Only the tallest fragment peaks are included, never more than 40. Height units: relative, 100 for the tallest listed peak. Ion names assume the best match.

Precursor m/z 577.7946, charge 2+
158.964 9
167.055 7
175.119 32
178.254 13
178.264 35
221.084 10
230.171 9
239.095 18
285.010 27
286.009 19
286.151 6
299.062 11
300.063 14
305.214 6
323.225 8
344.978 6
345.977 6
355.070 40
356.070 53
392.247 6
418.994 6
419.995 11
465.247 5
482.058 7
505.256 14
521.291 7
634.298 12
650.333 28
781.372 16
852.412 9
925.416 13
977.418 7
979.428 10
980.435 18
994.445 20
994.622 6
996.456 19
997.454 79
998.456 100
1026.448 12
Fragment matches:
* 175.12 = y1 +R
* 505.26 = y4 +MAQ
* 634.30 = y5 +E
* 392.25 = b1 +[+304.2071]-S
* 521.29 = b2 +E
* 650.33 = b3 +E
* 781.37 = b4 +M
* 852.41 = b5 +A
* 286.15 = y2-NH3
* 305.21 = whole tag
Proposed sequence: [+304.2071]-SEEMAQR
Confidence in the match: very high
PTMs: a TMTpro tag on the N-terminus | Molecular formula: C40[13C]7H80N12[15N]2O17S | Error: +2.1 ppm | Backbone bonds with an ion: 6 of 6 | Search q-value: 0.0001 | Measured neutral mass: 1153.575 Da | Order not fixed by the main ion series: none

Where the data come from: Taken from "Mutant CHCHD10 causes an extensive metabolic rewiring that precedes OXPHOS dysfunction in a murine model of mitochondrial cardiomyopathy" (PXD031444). The sample was sourced from Mus musculus. Experimental condition: material: heart. Protease: trypsin. Fragmentation by HCD; spectra measured on Orbitrap Fusion Lumos.